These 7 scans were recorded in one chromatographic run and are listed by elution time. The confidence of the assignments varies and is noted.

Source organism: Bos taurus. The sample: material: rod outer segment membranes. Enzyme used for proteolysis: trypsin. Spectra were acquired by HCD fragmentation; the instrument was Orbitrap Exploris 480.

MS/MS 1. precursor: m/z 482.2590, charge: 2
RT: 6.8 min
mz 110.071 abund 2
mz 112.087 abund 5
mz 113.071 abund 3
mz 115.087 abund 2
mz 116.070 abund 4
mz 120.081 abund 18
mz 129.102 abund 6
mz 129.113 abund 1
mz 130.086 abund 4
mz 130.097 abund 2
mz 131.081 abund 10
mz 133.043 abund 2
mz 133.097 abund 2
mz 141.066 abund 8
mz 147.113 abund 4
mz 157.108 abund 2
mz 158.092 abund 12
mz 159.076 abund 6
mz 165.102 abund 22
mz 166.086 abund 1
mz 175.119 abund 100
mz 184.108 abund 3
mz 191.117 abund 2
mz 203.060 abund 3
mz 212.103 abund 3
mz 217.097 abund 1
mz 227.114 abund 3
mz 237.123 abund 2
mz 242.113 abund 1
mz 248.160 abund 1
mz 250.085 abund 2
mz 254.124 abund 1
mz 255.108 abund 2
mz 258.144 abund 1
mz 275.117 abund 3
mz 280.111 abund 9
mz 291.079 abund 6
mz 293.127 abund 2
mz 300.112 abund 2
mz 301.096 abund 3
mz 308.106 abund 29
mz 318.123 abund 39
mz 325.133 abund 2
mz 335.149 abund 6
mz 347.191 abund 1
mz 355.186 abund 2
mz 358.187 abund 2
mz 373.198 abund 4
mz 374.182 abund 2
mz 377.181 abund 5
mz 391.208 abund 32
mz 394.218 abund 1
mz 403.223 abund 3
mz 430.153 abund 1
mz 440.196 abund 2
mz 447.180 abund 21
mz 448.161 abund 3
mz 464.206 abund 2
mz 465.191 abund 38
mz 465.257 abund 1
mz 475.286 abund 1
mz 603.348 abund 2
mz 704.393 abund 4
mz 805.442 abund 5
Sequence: SATTQKAEK (prob. 90%)
Precursor mass error: +0.2 ppm
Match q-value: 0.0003
Protein: Rhodopsin (RHO, P02699)
Location: 240-248
Neutral mass: 962.503 Da
Cleavage: one end was not made by the enzyme
Peak assignments:
mz 110.071 abund 2 <none>
mz 112.087 abund 5 <none>
mz 113.071 abund 3 <none>
mz 115.087 abund 2 <none>
mz 116.070 abund 4 <none>
mz 120.081 abund 18 <none>
mz 129.102 abund 6 <y1-H2O>
mz 129.113 abund 1 <none>
mz 130.086 abund 4 <y1-NH3>
mz 130.097 abund 2 <none>
mz 131.081 abund 10 <a2>
mz 133.043 abund 2 <none>
mz 133.097 abund 2 <none>
mz 141.066 abund 8 <b2-H2O>
mz 147.113 abund 4 <y1>
mz 157.108 abund 2 <none>
mz 158.092 abund 12 <none>
mz 159.076 abund 6 <b2>
mz 165.102 abund 22 <none>
mz 166.086 abund 1 <none>
mz 175.119 abund 100 <none>
mz 184.108 abund 3 <none>
mz 191.117 abund 2 <none>
mz 203.060 abund 3 <none>
mz 212.103 abund 3 <none>
mz 217.097 abund 1 <none>
mz 227.114 abund 3 <none>
mz 237.123 abund 2 <none>
mz 242.113 abund 1 <b3-H2O>
mz 248.160 abund 1 <none>
mz 250.085 abund 2 <none>
mz 254.124 abund 1 <none>
mz 255.108 abund 2 <none>
mz 258.144 abund 1 <y2-H2O>
mz 275.117 abund 3 <none>
mz 280.111 abund 9 <none>
mz 291.079 abund 6 <none>
mz 293.127 abund 2 <none>
mz 300.112 abund 2 <none>
mz 301.096 abund 3 <none>
mz 308.106 abund 29 <none>
mz 318.123 abund 39 <none>
mz 325.133 abund 2 <none>
mz 335.149 abund 6 <none>
mz 347.191 abund 1 <y3>
mz 355.186 abund 2 <none>
mz 358.187 abund 2 <none>
mz 373.198 abund 4 <none>
mz 374.182 abund 2 <none>
mz 377.181 abund 5 <none>
mz 391.208 abund 32 <none>
mz 394.218 abund 1 <y7-H2O++>
mz 403.223 abund 3 <y7++>
mz 430.153 abund 1 <none>
mz 440.196 abund 2 <none>
mz 447.180 abund 21 <none>
mz 448.161 abund 3 <none>
mz 464.206 abund 2 <none>
mz 465.191 abund 38 <none>
mz 465.257 abund 1 <none>
mz 475.286 abund 1 <y4>
mz 603.348 abund 2 <y5>
mz 704.393 abund 4 <y6>
mz 805.442 abund 5 <y7>

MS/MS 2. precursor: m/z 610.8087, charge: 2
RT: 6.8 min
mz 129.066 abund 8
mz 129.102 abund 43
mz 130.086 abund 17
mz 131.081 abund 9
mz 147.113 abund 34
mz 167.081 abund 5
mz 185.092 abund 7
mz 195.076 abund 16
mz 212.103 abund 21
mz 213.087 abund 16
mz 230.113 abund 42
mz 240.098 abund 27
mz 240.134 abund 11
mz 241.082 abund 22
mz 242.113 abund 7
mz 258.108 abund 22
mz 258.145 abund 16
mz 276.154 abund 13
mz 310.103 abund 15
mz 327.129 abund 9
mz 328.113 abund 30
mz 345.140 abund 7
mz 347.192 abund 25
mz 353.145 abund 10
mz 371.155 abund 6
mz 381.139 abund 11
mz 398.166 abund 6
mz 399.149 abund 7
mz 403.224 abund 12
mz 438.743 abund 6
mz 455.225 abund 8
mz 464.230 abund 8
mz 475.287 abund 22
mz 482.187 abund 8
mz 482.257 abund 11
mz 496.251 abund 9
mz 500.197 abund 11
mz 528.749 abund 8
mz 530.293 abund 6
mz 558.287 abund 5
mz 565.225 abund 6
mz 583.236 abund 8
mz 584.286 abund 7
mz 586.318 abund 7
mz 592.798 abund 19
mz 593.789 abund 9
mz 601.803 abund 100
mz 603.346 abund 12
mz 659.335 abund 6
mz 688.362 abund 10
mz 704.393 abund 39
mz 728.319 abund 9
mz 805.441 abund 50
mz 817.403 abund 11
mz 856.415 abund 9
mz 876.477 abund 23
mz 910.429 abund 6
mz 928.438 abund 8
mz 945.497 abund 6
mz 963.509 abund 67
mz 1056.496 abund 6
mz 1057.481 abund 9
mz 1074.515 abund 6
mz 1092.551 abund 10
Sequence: QESATTQKAEK (prob. 99%)
Precursor mass error: -1.3 ppm
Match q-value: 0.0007
Protein: Rhodopsin (RHO, P02699)
Location: 238-248
Neutral mass: 1219.603 Da
Cleavage: one end was not made by the enzyme
Peak assignments:
mz 129.066 abund 8 <none>
mz 129.102 abund 43 <y1-H2O>
mz 130.086 abund 17 <y1-NH3>
mz 131.081 abund 9 <none>
mz 147.113 abund 34 <y1>
mz 167.081 abund 5 <none>
mz 185.092 abund 7 <none>
mz 195.076 abund 16 <none>
mz 212.103 abund 21 <none>
mz 213.087 abund 16 <none>
mz 230.113 abund 42 <a2>
mz 240.098 abund 27 <b2-H2O>
mz 240.134 abund 11 <none>
mz 241.082 abund 22 <b2-NH3>
mz 242.113 abund 7 <none>
mz 258.108 abund 22 <b2>
mz 258.145 abund 16 <y2-H2O>
mz 276.154 abund 13 <y2>
mz 310.103 abund 15 <none>
mz 327.129 abund 9 <b3-H2O>
mz 328.113 abund 30 <b3-NH3>
mz 345.140 abund 7 <b3>
mz 347.192 abund 25 <y3>
mz 353.145 abund 10 <none>
mz 371.155 abund 6 <none>
mz 381.139 abund 11 <none>
mz 398.166 abund 6 <b4-H2O>
mz 399.149 abund 7 <b4-NH3>
mz 403.224 abund 12 <y7++>
mz 438.743 abund 6 <y8++>
mz 455.225 abund 8 <none>
mz 464.230 abund 8 <b9-H2O++>
mz 475.287 abund 22 <y4>
mz 482.187 abund 8 <none>
mz 482.257 abund 11 <y9++>
mz 496.251 abund 9 <none>
mz 500.197 abund 11 <b5-NH3>
mz 528.749 abund 8 <b10-H2O++>
mz 530.293 abund 6 <none>
mz 558.287 abund 5 <none>
mz 565.225 abund 6 <none>
mz 583.236 abund 8 <none>
mz 584.286 abund 7 <none>
mz 586.318 abund 7 <y5-NH3>
mz 592.798 abund 19 <none>
mz 593.789 abund 9 <none>
mz 601.803 abund 100 <precursor-H2O++>
mz 603.346 abund 12 <y5>
mz 659.335 abund 6 <none>
mz 688.362 abund 10 <none>
mz 704.393 abund 39 <y6>
mz 728.319 abund 9 <b7-H2O>
mz 805.441 abund 50 <y7>
mz 817.403 abund 11 <none>
mz 856.415 abund 9 <b8-H2O>
mz 876.477 abund 23 <y8>
mz 910.429 abund 6 <none>
mz 928.438 abund 8 <b9-NH3>
mz 945.497 abund 6 <y9-H2O>
mz 963.509 abund 67 <y9>
mz 1056.496 abund 6 <b10-H2O>
mz 1057.481 abund 9 <b10-NH3>
mz 1074.515 abund 6 <b10>
mz 1092.551 abund 10 <y10>

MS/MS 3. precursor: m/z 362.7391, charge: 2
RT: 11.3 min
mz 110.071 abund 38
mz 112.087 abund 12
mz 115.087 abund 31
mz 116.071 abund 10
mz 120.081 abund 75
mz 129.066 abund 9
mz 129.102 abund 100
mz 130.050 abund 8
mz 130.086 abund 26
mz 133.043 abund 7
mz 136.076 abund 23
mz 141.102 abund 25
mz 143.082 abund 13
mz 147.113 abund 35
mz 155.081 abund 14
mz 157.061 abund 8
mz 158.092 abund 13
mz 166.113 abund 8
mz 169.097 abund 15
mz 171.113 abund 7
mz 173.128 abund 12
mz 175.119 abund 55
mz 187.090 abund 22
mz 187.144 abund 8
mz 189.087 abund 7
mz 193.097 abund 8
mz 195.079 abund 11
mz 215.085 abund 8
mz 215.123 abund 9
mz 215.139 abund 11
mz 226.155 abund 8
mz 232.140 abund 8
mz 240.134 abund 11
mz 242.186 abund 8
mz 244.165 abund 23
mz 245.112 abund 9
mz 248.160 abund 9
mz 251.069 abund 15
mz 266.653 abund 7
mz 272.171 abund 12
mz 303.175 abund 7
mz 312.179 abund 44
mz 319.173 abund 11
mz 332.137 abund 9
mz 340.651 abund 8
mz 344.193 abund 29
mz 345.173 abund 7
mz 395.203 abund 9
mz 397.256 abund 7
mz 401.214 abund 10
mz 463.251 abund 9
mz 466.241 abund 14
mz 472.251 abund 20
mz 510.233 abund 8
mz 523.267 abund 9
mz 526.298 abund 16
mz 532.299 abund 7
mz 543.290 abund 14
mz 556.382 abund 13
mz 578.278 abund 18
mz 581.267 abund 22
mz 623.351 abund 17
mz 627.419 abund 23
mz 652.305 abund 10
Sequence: PAALKPK (prob. 95%)
Precursor mass error: -0.9 ppm
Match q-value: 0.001
Protein: Microtubule associated protein 1B (MAP1B, A0A3Q1MTY6)
Location: 752-758
Neutral mass: 723.464 Da
Peak assignments:
mz 110.071 abund 38 <none>
mz 112.087 abund 12 <none>
mz 115.087 abund 31 <none>
mz 116.071 abund 10 <none>
mz 120.081 abund 75 <none>
mz 129.066 abund 9 <none>
mz 129.102 abund 100 <y1-H2O>
mz 130.050 abund 8 <none>
mz 130.086 abund 26 <y1-NH3>
mz 133.043 abund 7 <none>
mz 136.076 abund 23 <none>
mz 141.102 abund 25 <a2>
mz 143.082 abund 13 <none>
mz 147.113 abund 35 <y1>
mz 155.081 abund 14 <none>
mz 157.061 abund 8 <none>
mz 158.092 abund 13 <none>
mz 166.113 abund 8 <none>
mz 169.097 abund 15 <b2>
mz 171.113 abund 7 <none>
mz 173.128 abund 12 <none>
mz 175.119 abund 55 <none>
mz 187.090 abund 22 <none>
mz 187.144 abund 8 <none>
mz 189.087 abund 7 <none>
mz 193.097 abund 8 <none>
mz 195.079 abund 11 <none>
mz 215.085 abund 8 <none>
mz 215.123 abund 9 <none>
mz 215.139 abund 11 <none>
mz 226.155 abund 8 <y2-H2O>
mz 232.140 abund 8 <none>
mz 240.134 abund 11 <b3>
mz 242.186 abund 8 <none>
mz 244.165 abund 23 <y2>
mz 245.112 abund 9 <none>
mz 248.160 abund 9 <none>
mz 251.069 abund 15 <none>
mz 266.653 abund 7 <none>
mz 272.171 abund 12 <none>
mz 303.175 abund 7 <none>
mz 312.179 abund 44 <none>
mz 319.173 abund 11 <none>
mz 332.137 abund 9 <none>
mz 340.651 abund 8 <none>
mz 344.193 abund 29 <none>
mz 345.173 abund 7 <none>
mz 395.203 abund 9 <none>
mz 397.256 abund 7 <none>
mz 401.214 abund 10 <none>
mz 463.251 abund 9 <none>
mz 466.241 abund 14 <none>
mz 472.251 abund 20 <none>
mz 510.233 abund 8 <none>
mz 523.267 abund 9 <none>
mz 526.298 abund 16 <none>
mz 532.299 abund 7 <none>
mz 543.290 abund 14 <none>
mz 556.382 abund 13 <y5>
mz 578.278 abund 18 <none>
mz 581.267 abund 22 <none>
mz 623.351 abund 17 <none>
mz 627.419 abund 23 <y6>
mz 652.305 abund 10 <none>

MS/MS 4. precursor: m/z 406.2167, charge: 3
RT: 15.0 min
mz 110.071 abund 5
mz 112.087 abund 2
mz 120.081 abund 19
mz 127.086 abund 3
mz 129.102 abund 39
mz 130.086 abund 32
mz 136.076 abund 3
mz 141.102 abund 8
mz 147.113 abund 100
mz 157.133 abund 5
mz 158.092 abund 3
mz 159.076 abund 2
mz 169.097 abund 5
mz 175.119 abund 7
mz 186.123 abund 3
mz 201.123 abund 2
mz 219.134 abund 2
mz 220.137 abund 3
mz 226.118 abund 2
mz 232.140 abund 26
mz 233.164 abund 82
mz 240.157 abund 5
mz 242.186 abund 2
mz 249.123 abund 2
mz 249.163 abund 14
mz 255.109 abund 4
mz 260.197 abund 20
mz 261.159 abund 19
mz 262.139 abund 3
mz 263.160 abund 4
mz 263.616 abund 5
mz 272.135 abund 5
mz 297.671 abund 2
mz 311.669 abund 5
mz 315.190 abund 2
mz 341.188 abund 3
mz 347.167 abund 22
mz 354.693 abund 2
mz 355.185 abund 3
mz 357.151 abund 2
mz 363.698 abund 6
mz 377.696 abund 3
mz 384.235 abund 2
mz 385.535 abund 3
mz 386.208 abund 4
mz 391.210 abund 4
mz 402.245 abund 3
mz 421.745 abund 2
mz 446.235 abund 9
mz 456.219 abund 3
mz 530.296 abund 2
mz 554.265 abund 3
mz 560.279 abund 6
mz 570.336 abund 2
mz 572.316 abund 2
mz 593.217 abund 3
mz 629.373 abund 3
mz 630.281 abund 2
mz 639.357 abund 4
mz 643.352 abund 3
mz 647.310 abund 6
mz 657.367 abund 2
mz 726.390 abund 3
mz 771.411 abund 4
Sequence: DRIK(+57.02)SNVDGR (prob. 75%)
Neutral mass: 1215.628 Da
Peak assignments:
mz 110.071 abund 5 <none>
mz 112.087 abund 2 <R-NH3 immonium>
mz 120.081 abund 19 <none>
mz 127.086 abund 3 <none>
mz 129.102 abund 39 <none>
mz 130.086 abund 32 <none>
mz 136.076 abund 3 <none>
mz 141.102 abund 8 <none>
mz 147.113 abund 100 <none>
mz 157.133 abund 5 <none>
mz 158.092 abund 3 <y1-NH3>
mz 159.076 abund 2 <none>
mz 169.097 abund 5 <none>
mz 175.119 abund 7 <y1>
mz 186.123 abund 3 <none>
mz 201.123 abund 2 <none>
mz 219.134 abund 2 <none>
mz 220.137 abund 3 <none>
mz 226.118 abund 2 <none>
mz 232.140 abund 26 <y2>
mz 233.164 abund 82 <none>
mz 240.157 abund 5 <none>
mz 242.186 abund 2 <none>
mz 249.123 abund 2 <none>
mz 249.163 abund 14 <none>
mz 255.109 abund 4 <b2-NH3>
mz 260.197 abund 20 <none>
mz 261.159 abund 19 <none>
mz 262.139 abund 3 <none>
mz 263.160 abund 4 <none>
mz 263.616 abund 5 <none>
mz 272.135 abund 5 <b2>
mz 297.671 abund 2 <none>
mz 311.669 abund 5 <none>
mz 315.190 abund 2 <none>
mz 341.188 abund 3 <none>
mz 347.167 abund 22 <y3>
mz 354.693 abund 2 <none>
mz 355.185 abund 3 <none>
mz 357.151 abund 2 <none>
mz 363.698 abund 6 <none>
mz 377.696 abund 3 <b6-NH3++>
mz 384.235 abund 2 <none>
mz 385.535 abund 3 <none>
mz 386.208 abund 4 <b6++>
mz 391.210 abund 4 <none>
mz 402.245 abund 3 <none>
mz 421.745 abund 2 <none>
mz 446.235 abund 9 <y4>
mz 456.219 abund 3 <none>
mz 530.296 abund 2 <none>
mz 554.265 abund 3 <none>
mz 560.279 abund 6 <y5>
mz 570.336 abund 2 <b4>
mz 572.316 abund 2 <none>
mz 593.217 abund 3 <none>
mz 629.373 abund 3 <a5>
mz 630.281 abund 2 <y6-NH3>
mz 639.357 abund 4 <b5-H2O>
mz 643.352 abund 3 <none>
mz 647.310 abund 6 <y6>
mz 657.367 abund 2 <b5>
mz 726.390 abund 3 <none>
mz 771.411 abund 4 <b6>

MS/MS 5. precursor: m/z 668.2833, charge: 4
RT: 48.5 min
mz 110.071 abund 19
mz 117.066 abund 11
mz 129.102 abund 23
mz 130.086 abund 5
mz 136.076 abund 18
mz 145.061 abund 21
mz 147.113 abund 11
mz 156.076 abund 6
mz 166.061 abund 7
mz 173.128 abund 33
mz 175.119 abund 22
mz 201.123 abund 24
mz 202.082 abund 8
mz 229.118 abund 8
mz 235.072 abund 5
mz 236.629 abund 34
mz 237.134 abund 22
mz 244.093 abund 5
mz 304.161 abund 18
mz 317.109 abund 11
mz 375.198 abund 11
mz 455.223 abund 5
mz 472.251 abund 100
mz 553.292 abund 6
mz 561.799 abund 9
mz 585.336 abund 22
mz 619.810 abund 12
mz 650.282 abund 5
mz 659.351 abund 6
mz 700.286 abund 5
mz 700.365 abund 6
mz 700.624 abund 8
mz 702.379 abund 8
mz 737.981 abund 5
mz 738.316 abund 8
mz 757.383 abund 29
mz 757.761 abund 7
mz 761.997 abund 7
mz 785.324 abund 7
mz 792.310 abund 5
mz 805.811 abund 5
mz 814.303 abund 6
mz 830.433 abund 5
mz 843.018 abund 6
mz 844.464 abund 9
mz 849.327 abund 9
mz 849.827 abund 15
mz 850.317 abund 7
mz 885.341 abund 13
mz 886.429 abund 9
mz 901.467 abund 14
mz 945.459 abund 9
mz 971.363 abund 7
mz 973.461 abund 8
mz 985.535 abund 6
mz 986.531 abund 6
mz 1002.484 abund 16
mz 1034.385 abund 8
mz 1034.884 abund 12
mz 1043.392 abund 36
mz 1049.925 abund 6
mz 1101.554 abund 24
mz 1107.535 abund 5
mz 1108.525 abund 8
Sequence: SGGDAALGGESEGKAENESEGDIPAER + a calcium ion in place of two protons (+37.947 Da) (site open) (prob. 90%)
Protein: Sodium/potassium/calcium exchanger 1 (SLC24A1, Q28139)
Location: 766-792
Neutral mass: 2669.104 Da
Peak assignments:
mz 110.071 abund 19 <none>
mz 117.066 abund 11 <a2>
mz 129.102 abund 23 <none>
mz 130.086 abund 5 <none>
mz 136.076 abund 18 <none>
mz 145.061 abund 21 <b2>
mz 147.113 abund 11 <none>
mz 156.076 abund 6 <none>
mz 166.061 abund 7 <none>
mz 173.128 abund 33 <none>
mz 175.119 abund 22 <y1>
mz 201.123 abund 24 <int. DI-CO>
mz 202.082 abund 8 <b3>
mz 229.118 abund 8 <int. DI>
mz 235.072 abund 5 <none>
mz 236.629 abund 34 <y4++>
mz 237.134 abund 22 <none>
mz 244.093 abund 5 <int. NE>
mz 304.161 abund 18 <y2>
mz 317.109 abund 11 <b4>
mz 375.198 abund 11 <y3>
mz 455.223 abund 5 <y4-NH3>
mz 472.251 abund 100 <y4>
mz 553.292 abund 6 <none>
mz 561.799 abund 9 <none>
mz 585.336 abund 22 <y5>
mz 619.810 abund 12 <none>
mz 650.282 abund 5 <none>
mz 659.351 abund 6 <none>
mz 700.286 abund 5 <y20+++>
mz 700.365 abund 6 <y6>
mz 700.624 abund 8 <y20+++ isotope>
mz 702.379 abund 8 <none>
mz 737.981 abund 5 <y21+++>
mz 738.316 abund 8 <y21+++ isotope>
mz 757.383 abund 29 <y7>
mz 757.761 abund 7 <none>
mz 761.997 abund 7 <none>
mz 785.324 abund 7 <none>
mz 792.310 abund 5 <none>
mz 805.811 abund 5 <none>
mz 814.303 abund 6 <none>
mz 830.433 abund 5 <none>
mz 843.018 abund 6 <none>
mz 844.464 abund 9 <none>
mz 849.327 abund 9 <b18++>
mz 849.827 abund 15 <b18++ isotope>
mz 850.317 abund 7 <none>
mz 885.341 abund 13 <none>
mz 886.429 abund 9 <y8>
mz 901.467 abund 14 <none>
mz 945.459 abund 9 <none>
mz 971.363 abund 7 <none>
mz 973.461 abund 8 <y9>
mz 985.535 abund 6 <none>
mz 986.531 abund 6 <none>
mz 1002.484 abund 16 <none>
mz 1034.385 abund 8 <b22-H2O++>
mz 1034.884 abund 12 <b22-NH3++>
mz 1043.392 abund 36 <b22++>
mz 1049.925 abund 6 <y20++>
mz 1101.554 abund 24 <none>
mz 1107.535 abund 5 <none>
mz 1108.525 abund 8 <none>

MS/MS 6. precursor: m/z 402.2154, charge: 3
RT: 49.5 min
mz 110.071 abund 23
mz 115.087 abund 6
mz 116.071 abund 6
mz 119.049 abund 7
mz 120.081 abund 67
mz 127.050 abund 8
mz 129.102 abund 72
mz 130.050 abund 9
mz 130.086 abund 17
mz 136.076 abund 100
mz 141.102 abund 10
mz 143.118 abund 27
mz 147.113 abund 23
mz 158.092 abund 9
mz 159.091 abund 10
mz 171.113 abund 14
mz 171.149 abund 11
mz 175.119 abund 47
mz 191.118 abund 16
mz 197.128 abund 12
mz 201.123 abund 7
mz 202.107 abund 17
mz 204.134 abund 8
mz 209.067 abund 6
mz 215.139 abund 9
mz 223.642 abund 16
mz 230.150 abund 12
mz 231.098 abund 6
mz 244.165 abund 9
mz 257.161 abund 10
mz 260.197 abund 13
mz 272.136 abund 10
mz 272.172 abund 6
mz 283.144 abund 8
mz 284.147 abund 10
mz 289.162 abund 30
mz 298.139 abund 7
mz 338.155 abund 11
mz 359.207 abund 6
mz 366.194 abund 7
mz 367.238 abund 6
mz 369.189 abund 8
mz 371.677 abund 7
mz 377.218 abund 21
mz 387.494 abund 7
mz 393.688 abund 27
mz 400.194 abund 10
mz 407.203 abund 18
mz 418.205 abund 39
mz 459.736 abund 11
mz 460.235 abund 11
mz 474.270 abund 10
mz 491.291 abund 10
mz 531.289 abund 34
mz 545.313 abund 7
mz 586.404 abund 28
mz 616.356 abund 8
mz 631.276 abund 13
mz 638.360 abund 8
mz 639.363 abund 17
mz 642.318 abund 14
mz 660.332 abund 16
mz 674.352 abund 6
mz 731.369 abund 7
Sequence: TKFPAELENR (prob. 99%)
Precursor mass error: -0.3 ppm
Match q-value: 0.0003
Protein: Golgin subfamily A member 7 (GOLGA7, Q5EA55)
Location: 28-37
Neutral mass: 1203.624 Da
Cleavage: one end was not made by the enzyme
Peak assignments:
mz 110.071 abund 23 <none>
mz 115.087 abund 6 <none>
mz 116.071 abund 6 <none>
mz 119.049 abund 7 <none>
mz 120.081 abund 67 <F immonium>
mz 127.050 abund 8 <none>
mz 129.102 abund 72 <none>
mz 130.050 abund 9 <none>
mz 130.086 abund 17 <none>
mz 136.076 abund 100 <none>
mz 141.102 abund 10 <none>
mz 143.118 abund 27 <none>
mz 147.113 abund 23 <none>
mz 158.092 abund 9 <y1-NH3>
mz 159.091 abund 10 <none>
mz 171.113 abund 14 <none>
mz 171.149 abund 11 <none>
mz 175.119 abund 47 <y1>
mz 191.118 abund 16 <none>
mz 197.128 abund 12 <none>
mz 201.123 abund 7 <none>
mz 202.107 abund 17 <none>
mz 204.134 abund 8 <none>
mz 209.067 abund 6 <none>
mz 215.139 abund 9 <none>
mz 223.642 abund 16 <none>
mz 230.150 abund 12 <b2>
mz 231.098 abund 6 <none>
mz 244.165 abund 9 <none>
mz 257.161 abund 10 <none>
mz 260.197 abund 13 <none>
mz 272.136 abund 10 <y2-NH3>
mz 272.172 abund 6 <none>
mz 283.144 abund 8 <none>
mz 284.147 abund 10 <none>
mz 289.162 abund 30 <y2>
mz 298.139 abund 7 <int. PAE>
mz 338.155 abund 11 <none>
mz 359.207 abund 6 <b3-H2O>
mz 366.194 abund 7 <none>
mz 367.238 abund 6 <none>
mz 369.189 abund 8 <none>
mz 371.677 abund 7 <none>
mz 377.218 abund 21 <b3>
mz 387.494 abund 7 <none>
mz 393.688 abund 27 <none>
mz 400.194 abund 10 <y3-H2O>
mz 407.203 abund 18 <none>
mz 418.205 abund 39 <y3>
mz 459.736 abund 11 <none>
mz 460.235 abund 11 <none>
mz 474.270 abund 10 <b4>
mz 491.291 abund 10 <none>
mz 531.289 abund 34 <y4>
mz 545.313 abund 7 <b5>
mz 586.404 abund 28 <none>
mz 616.356 abund 8 <none>
mz 631.276 abund 13 <none>
mz 638.360 abund 8 <none>
mz 639.363 abund 17 <none>
mz 642.318 abund 14 <y5-H2O>
mz 660.332 abund 16 <y5>
mz 674.352 abund 6 <b6>
mz 731.369 abund 7 <y6>

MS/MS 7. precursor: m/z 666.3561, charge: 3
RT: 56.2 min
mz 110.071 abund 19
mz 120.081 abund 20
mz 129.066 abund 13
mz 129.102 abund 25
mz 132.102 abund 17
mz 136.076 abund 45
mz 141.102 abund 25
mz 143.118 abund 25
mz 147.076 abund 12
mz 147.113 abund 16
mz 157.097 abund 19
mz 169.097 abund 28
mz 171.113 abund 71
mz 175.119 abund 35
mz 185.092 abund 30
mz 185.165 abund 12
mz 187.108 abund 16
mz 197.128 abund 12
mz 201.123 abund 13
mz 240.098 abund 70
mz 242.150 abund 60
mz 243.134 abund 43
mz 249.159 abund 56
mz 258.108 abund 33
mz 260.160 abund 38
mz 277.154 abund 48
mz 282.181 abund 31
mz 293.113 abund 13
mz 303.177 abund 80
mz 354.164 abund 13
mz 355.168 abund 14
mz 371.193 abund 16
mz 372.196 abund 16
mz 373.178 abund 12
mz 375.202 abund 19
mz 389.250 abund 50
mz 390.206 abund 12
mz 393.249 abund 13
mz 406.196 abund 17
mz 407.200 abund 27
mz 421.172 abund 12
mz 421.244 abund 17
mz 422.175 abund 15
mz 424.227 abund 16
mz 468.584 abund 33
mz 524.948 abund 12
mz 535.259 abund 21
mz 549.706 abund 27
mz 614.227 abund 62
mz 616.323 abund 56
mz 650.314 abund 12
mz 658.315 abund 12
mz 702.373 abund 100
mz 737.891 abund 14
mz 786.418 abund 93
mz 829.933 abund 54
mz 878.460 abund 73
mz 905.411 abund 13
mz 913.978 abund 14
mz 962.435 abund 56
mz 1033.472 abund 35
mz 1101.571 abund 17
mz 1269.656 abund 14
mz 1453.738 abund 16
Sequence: VAAPSPAPGPALRPAPEDQR (prob. 90%)
Precursor mass error: -1.3 ppm
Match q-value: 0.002
Protein: Paralemmin-1 (PALM, F1N3Q4)
Location: 113-132
Neutral mass: 1996.046 Da
Cleavage: one end was not made by the enzyme
Peak assignments:
mz 110.071 abund 19 <none>
mz 120.081 abund 20 <none>
mz 129.066 abund 13 <none>
mz 129.102 abund 25 <none>
mz 132.102 abund 17 <none>
mz 136.076 abund 45 <none>
mz 141.102 abund 25 <none>
mz 143.118 abund 25 <a2>
mz 147.076 abund 12 <none>
mz 147.113 abund 16 <none>
mz 157.097 abund 19 <none>
mz 169.097 abund 28 <none>
mz 171.113 abund 71 <b2>
mz 175.119 abund 35 <y1>
mz 185.092 abund 30 <none>
mz 185.165 abund 12 <none>
mz 187.108 abund 16 <none>
mz 197.128 abund 12 <none>
mz 201.123 abund 13 <none>
mz 240.098 abund 70 <none>
mz 242.150 abund 60 <b3>
mz 243.134 abund 43 <none>
mz 249.159 abund 56 <none>
mz 258.108 abund 33 <none>
mz 260.160 abund 38 <none>
mz 277.154 abund 48 <none>
mz 282.181 abund 31 <int. PAL>
mz 293.113 abund 13 <none>
mz 303.177 abund 80 <y2>
mz 354.164 abund 13 <none>
mz 355.168 abund 14 <none>
mz 371.193 abund 16 <none>
mz 372.196 abund 16 <none>
mz 373.178 abund 12 <none>
mz 375.202 abund 19 <none>
mz 389.250 abund 50 <none>
mz 390.206 abund 12 <none>
mz 393.249 abund 13 <none>
mz 406.196 abund 17 <none>
mz 407.200 abund 27 <none>
mz 421.172 abund 12 <none>
mz 421.244 abund 17 <none>
mz 422.175 abund 15 <none>
mz 424.227 abund 16 <none>
mz 468.584 abund 33 <none>
mz 524.948 abund 12 <none>
mz 535.259 abund 21 <none>
mz 549.706 abund 27 <none>
mz 614.227 abund 62 <none>
mz 616.323 abund 56 <none>
mz 650.314 abund 12 <none>
mz 658.315 abund 12 <none>
mz 702.373 abund 100 <y13++>
mz 737.891 abund 14 <y14++>
mz 786.418 abund 93 <y15++>
mz 829.933 abund 54 <y16++>
mz 878.460 abund 73 <y17++>
mz 905.411 abund 13 <none>
mz 913.978 abund 14 <y18++>
mz 962.435 abund 56 <none>
mz 1033.472 abund 35 <none>
mz 1101.571 abund 17 <none>
mz 1269.656 abund 14 <none>
mz 1453.738 abund 16 <none>